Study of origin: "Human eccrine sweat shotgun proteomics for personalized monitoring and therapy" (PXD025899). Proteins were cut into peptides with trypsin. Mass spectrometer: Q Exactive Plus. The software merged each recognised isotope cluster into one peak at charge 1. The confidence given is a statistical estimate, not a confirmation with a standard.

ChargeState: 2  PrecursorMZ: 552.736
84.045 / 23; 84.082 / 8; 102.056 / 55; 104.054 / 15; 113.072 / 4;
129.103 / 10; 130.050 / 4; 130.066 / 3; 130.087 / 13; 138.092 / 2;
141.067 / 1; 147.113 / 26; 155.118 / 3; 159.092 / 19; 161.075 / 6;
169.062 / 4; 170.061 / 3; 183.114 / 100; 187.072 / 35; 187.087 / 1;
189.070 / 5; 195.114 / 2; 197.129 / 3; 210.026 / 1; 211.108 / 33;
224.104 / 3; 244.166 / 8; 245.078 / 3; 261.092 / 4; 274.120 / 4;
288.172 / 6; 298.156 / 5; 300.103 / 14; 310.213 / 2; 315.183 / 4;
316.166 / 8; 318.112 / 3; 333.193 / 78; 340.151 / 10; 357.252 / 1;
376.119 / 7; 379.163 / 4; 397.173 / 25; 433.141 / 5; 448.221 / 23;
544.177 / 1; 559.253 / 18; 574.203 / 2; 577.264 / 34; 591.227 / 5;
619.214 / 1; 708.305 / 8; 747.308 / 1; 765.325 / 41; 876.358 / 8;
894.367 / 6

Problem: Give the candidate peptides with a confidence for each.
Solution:
* (-17.03)-QVEGMEDWK (almost certain)

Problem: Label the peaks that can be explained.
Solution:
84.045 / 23 [a1+]; 84.082 / 8 [K-NH3 immonium]; 102.056 / 55 [E immonium]; 104.054 / 15 [M immonium]; 113.072 / 4 [unknown];
129.103 / 10 [y1-H2O+]; 130.050 / 4 [unknown]; 130.066 / 3 [unknown]; 130.087 / 13 [y1-NH3+]; 138.092 / 2 [unknown];
141.067 / 1 [unknown]; 147.113 / 26 [y1+]; 155.118 / 3 [unknown]; 159.092 / 19 [W immonium]; 161.075 / 6 [internal GM-CO];
169.062 / 4 [internal EG-H2O]; 170.061 / 3 [unknown]; 183.114 / 100 [a2+]; 187.072 / 35 [internal EG]; 187.087 / 1 [unknown];
189.070 / 5 [internal GM]; 195.114 / 2 [unknown]; 197.129 / 3 [unknown]; 210.026 / 1 [unknown]; 211.108 / 33 [b2+];
224.104 / 3 [unknown]; 244.166 / 8 [unknown]; 245.078 / 3 [internal ED]; 261.092 / 4 [internal ME]; 274.120 / 4 [unknown];
288.172 / 6 [unknown]; 298.156 / 5 [unknown]; 300.103 / 14 [internal EGM-H2O]; 310.213 / 2 [unknown]; 315.183 / 4 [y2-H2O+];
316.166 / 8 [y2-NH3+]; 318.112 / 3 [internal EGM]; 333.193 / 78 [y2+]; 340.151 / 10 [b3+]; 357.252 / 1 [unknown];
376.119 / 7 [internal MED]; 379.163 / 4 [b4-H2O+]; 397.173 / 25 [b4+]; 433.141 / 5 [internal GMED]; 448.221 / 23 [y3+];
544.177 / 1 [unknown]; 559.253 / 18 [y4-H2O+]; 574.203 / 2 [unknown]; 577.264 / 34 [y4+]; 591.227 / 5 [unknown];
619.214 / 1 [unknown]; 708.305 / 8 [y5+]; 747.308 / 1 [y6-H2O+]; 765.325 / 41 [y6+]; 876.358 / 8 [y7-H2O+];
894.367 / 6 [y7+]

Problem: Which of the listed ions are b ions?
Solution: b2, b3 and b4.

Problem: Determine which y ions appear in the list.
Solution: y1, y2, y3, y4, y5, y6 and y7.

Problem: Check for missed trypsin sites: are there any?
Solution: None present.